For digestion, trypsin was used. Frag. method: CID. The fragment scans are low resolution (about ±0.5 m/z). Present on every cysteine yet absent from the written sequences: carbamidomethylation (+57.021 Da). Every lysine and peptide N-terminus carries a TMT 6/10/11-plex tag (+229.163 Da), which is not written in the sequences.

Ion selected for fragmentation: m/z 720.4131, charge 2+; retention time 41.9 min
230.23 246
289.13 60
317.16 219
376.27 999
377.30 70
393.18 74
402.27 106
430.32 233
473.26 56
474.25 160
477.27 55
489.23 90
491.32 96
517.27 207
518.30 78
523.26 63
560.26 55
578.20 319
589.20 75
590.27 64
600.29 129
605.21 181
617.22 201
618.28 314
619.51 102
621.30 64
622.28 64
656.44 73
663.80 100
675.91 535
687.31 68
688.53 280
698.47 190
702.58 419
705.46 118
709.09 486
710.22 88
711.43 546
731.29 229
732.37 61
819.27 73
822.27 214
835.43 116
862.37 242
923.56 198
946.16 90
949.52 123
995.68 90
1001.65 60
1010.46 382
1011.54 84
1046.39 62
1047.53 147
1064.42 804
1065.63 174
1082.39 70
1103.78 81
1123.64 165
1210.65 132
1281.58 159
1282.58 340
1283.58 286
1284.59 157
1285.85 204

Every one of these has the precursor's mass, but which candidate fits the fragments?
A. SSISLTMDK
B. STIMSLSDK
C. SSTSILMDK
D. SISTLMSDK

Answer: D
A count of matched b and y ions gives 9 for A, 8 for B, 8 for C and 16 for D.

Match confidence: confident, 99%
Matched peaks:
376.27,y1
491.32,y2
578.20,y3
709.09,y4
822.27,y5
923.56,y6
1010.46,y7
1123.64,y8
317.16,b1
430.32,b2
517.27,b3
618.28,b4
731.29,b5
862.37,b6
949.52,b7
1064.42,b8
473.26,y2-H2O
474.25,y2-NH3
560.26,y3-H2O
600.29,b4-H2O
1046.39,b8-H2O
289.13,a1
402.27,a2
489.23,a3
711.43,prec-H2O²⁺
377.30,y1 iso1
518.30,b3 iso1
710.22,y4 iso1
732.37,b5 iso1
1011.54,y7 iso1